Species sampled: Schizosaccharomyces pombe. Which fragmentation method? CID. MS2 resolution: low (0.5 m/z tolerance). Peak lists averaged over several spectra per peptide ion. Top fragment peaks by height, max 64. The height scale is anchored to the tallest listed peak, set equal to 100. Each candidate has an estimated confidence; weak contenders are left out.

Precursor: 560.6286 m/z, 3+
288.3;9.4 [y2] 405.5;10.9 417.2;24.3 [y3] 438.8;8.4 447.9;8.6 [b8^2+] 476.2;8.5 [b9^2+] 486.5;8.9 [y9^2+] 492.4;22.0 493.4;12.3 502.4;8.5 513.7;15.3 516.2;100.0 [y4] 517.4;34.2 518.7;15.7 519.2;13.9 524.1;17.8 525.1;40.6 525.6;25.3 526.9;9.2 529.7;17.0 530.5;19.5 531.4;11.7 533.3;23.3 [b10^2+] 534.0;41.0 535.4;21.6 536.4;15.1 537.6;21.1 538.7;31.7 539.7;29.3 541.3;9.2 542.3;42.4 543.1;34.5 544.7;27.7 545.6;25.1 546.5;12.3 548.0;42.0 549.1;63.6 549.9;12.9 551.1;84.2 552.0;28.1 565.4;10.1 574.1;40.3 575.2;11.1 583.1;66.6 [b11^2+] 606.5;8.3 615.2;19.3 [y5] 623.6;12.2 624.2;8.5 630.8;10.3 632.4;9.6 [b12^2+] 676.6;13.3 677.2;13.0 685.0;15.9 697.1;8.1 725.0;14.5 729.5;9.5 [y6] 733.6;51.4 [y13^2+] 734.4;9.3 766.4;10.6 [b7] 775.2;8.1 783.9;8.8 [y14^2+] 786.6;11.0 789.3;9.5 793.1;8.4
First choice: LTIEHDGQGNVVELR
Conf.: firm
Mods: none; Stretches of unproven order: I3-D6, L14-R15